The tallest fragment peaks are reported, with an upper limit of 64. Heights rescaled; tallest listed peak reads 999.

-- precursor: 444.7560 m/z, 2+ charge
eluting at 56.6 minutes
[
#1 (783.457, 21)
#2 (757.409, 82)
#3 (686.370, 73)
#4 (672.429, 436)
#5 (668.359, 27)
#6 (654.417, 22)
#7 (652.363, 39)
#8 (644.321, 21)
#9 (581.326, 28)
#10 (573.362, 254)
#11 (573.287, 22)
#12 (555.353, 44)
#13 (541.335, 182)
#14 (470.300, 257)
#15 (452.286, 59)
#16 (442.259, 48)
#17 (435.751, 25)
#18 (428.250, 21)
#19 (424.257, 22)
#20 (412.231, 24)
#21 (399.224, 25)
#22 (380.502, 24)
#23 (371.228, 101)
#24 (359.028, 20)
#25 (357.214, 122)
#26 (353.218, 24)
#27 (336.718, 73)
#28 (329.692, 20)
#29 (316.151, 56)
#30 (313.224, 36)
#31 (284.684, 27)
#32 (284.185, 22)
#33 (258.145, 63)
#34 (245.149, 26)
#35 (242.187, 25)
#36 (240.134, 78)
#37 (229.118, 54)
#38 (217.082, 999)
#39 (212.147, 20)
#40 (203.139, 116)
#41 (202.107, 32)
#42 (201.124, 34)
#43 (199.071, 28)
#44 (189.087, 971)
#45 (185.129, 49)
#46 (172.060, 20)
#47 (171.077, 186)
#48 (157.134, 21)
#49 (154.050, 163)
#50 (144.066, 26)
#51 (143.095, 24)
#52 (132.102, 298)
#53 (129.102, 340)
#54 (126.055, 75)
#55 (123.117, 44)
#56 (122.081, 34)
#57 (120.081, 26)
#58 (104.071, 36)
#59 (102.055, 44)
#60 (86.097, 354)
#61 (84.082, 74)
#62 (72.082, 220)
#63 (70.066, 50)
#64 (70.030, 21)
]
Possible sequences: {"SEVEKIAL": 0.99}
Chemical formula: C39H69N9O14; Theoretical neutral mass: 887.4964 Da; Matched intensity: 75%; Bond coverage: 5 of 7; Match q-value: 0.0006; Precursor neutral mass: 887.497 Da; Order taken from the database: S1-E2, E4-K5
Ions assigned: b2 (217.082), a2 (189.087), y6 (672.429), imm. L/I (86.097), y1 (132.102), int(VEKI) (470.300), y5 (573.362), imm. V (72.082), int(VEK) (357.214), y2 (203.139), int(EKI) (371.228), b7 (757.409), int(EK-18) (240.134), imm. K-17 (84.082), y6^2 (336.718), b6 (686.370), int(EK) (258.145), b3 (316.151), int(EV) (229.118), y2-18 (185.129), imm. E (102.055), y5-18 (555.353), int(KIA) (313.224), int(EV-28) (201.124), b2-18 (199.071), b6-18 (668.359), int(KI) (242.187), precursor-18^2 (435.751), int(EKI-18) (353.218), b5 (573.287), y6-18 (654.417), y7-18 (783.457)

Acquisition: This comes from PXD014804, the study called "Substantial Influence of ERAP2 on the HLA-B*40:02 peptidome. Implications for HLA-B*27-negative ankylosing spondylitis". Species of origin: Homo sapiens. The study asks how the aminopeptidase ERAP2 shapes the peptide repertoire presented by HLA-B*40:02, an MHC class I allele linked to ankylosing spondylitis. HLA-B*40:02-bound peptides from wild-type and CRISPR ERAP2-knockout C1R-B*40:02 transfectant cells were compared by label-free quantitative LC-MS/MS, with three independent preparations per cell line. Sample conditions: strain: HMy2.C1R transfected with HLA-B*40:02; material: B lymphoblastoid cells; extract: HLA class I-bound peptides (W6/32 immunoaffinity, acid elution). No protease digestion was performed before the peptides were measured. Spectra were acquired by HCD fragmentation; the instrument was Q Exactive.